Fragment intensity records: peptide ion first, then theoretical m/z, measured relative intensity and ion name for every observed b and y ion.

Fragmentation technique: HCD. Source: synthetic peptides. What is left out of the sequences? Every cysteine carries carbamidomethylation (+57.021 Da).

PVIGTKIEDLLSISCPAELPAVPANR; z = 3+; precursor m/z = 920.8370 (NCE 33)
(175.119 1373) <y1>, (197.128 1590) <b2>, (310.213 345) <b3>, (362.709 650) <y7^2>, (457.252 5566) <y4>, (468.282 717) <b5>
(533.811 521) <b10^2>, (556.320 596) <y5>, (567.817 380) <y11^2>, (590.353 427) <b11^2>, (596.377 444) <b6>, (627.357 510) <y6>
(633.869 623) <b12^2>, (709.461 378) <b7>, (724.410 9999) <y7>, (837.494 2300) <y8>, (838.503 904) <b8>, (953.530 543) <b9>
(966.537 940) <y9>, (1037.574 803) <y10>, (1066.614 759) <b10>, (1134.627 5580) <y11>, (1179.698 1506) <b11>, (1266.730 911) <b12>
(1294.657 881) <y12>, (1381.689 916) <y13>

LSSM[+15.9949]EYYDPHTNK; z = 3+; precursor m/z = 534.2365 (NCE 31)
(147.113 1554) <y1>, (201.123 1758) <b2>, (250.135 507) <y4^2>, (261.156 602) <y2>, (298.661 9999) <y5^2>, (362.203 1387) <y3>
(499.262 1165) <y4>, (519.238 1121) <y8^2>, (596.315 6191) <y5>, (657.277 568) <y10^2>, (700.793 1072) <y11^2>, (711.342 1510) <y6>
(744.309 1184) <y12^2>, (874.405 1361) <y7>, (1037.469 1063) <y8>, (1166.511 859) <y9>

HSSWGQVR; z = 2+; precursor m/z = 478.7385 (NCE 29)
(175.119 2297) <y1>, (225.098 5063) <b2>, (312.130 333) <b3>, (459.267 1346) <y4>, (645.347 1904) <y5>, (683.290 391) <b6>
(732.379 7089) <y6>, (819.411 9999) <y7>

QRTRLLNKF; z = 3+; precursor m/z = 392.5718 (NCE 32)
(166.086 9999) <y1>, (271.662 2859) <b4^2>, (294.181 1160) <y2>, (328.204 1946) <b5^2>, (384.746 3237) <b6^2>, (441.767 9530) <b7^2>
(505.815 9887) <b8^2>, (882.527 768) <b7>

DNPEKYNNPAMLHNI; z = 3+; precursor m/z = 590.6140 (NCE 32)
(132.102 2333) <y1>, (230.077 9091) <b2>, (246.145 2226) <y2>, (314.168 221) <y5^2>, (327.130 292) <b3>, (383.204 9999) <y3>
(398.213 9525) <y7^2>, (456.173 520) <b4>, (488.212 637) <b8^2>, (496.288 3115) <y4>, (627.328 6659) <y5>, (657.835 1421) <y11^2>
(698.365 4099) <y6>, (722.356 687) <y12^2>, (747.331 1097) <b6>, (770.882 4541) <y13^2>, (795.418 8451) <y7>, (861.374 1501) <b7>
(975.417 2106) <b8>, (1023.504 429) <y9>, (1186.567 391) <y10>

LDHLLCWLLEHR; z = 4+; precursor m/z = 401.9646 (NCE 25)
(156.593 754) <y2^2>, (175.119 1560) <y1>, (229.118 211) <b2>, (277.656 1276) <y4^2>, (312.178 3984) <y2>, (334.198 1748) <y5^2>
(338.504 539) <y7^3>, (366.177 3686) <b3>, (427.238 1568) <y6^2>, (441.220 5668) <y3>, (459.580 629) <y10^3>, (469.731 740) <b7^2>
(479.261 3259) <b4>, (497.922 3296) <y11^3>, (507.253 2275) <y7^2>, (554.305 9999) <y4>, (563.795 594) <y8^2>, (592.345 1611) <b5>
(620.337 706) <y9^2>, (667.389 4155) <y5>, (752.376 954) <b6>, (853.468 713) <y6>, (938.455 947) <b7>, (1013.499 395) <y7>

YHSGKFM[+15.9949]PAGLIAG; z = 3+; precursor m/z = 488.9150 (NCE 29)
(147.076 5019) <y2>, (260.160 97) <y3>, (301.130 3481) <b2>, (388.162 354) <b3>, (434.195 69) <b7^2>, (518.239 629) <b9^2>
(546.750 2507) <b10^2>, (603.292 9999) <b11^2>, (651.337 280) <y13^2>, (659.834 1727) <b12^2>, (720.346 135) <b6>, (867.382 716) <b7>
(1092.493 200) <b10>, (1205.577 594) <b11>